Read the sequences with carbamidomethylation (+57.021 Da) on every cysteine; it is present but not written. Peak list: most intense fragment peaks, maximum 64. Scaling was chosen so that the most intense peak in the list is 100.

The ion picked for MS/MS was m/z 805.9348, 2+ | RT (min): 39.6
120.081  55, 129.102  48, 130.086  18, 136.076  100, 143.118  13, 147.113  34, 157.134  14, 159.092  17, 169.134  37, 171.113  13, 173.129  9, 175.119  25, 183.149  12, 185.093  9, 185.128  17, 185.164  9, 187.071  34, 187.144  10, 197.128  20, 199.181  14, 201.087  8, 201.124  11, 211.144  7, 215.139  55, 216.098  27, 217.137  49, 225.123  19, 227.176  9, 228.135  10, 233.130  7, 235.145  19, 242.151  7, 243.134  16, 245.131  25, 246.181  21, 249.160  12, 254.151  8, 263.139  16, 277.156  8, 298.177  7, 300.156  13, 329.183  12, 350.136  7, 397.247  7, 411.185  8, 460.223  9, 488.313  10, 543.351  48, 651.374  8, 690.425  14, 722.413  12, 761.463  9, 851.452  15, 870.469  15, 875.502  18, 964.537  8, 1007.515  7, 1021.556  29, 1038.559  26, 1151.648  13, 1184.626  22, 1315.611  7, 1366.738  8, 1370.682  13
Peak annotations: Imm-Y = 136.076 | Imm-F = 120.081 | a2 = 217.137 | y1-H2O = 129.102 | y5 = 543.351 | y1 = 147.113 | y9 = 1038.559 | b2 = 245.131 | y2 = 246.181 | y8 = 875.502 | y1-NH3 = 130.086 | y6 = 690.425 | y10 = 1151.648 | internal SQL = 329.183 | y7 = 761.463 | b4 = 460.223 | y12 = 1366.738 | internal PSI = 298.177 | internal PSIV = 397.247
Proposed sequence: IMSQLYNAFPSIVK (almost certain)
Elemental formula: C75H119N17O20S; Bond coverage: 9 of 13; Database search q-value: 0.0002; Protein: Cytochrome P450, family 2, subfamily J, polypeptide 23 (CYP2J23, A0A8V1A746); Location: 218-231; Observed mass: 1609.855 Da; Residues whose order the peaks leave open: I1-M2, S3-Q4, P10-I12
Another precursor seems to contribute: ELGEYGLEAYLEVK, charge 2, m/z 806.91; its peaks: b2 = 243.134 | b3 = 300.156 | y5 = 651.374 | y6 = 722.413 | y7 = 851.452 | y8 = 964.537 | y9 = 1021.556 | y10 = 1184.626 | y12 = 1370.682

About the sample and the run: The sample was prepared from Gallus gallus. Sample conditions: material: enrichment culture cell pellet from caecal digesta; treatment: 13C-labelled myo-inositol, 1 mM; dose: 1 mM; time: 8 hour incubation; medium: anaerobic minimal medium, 39 °C. Cleaved with trypsin. Run on Q Exactive HF, fragmented with HCD.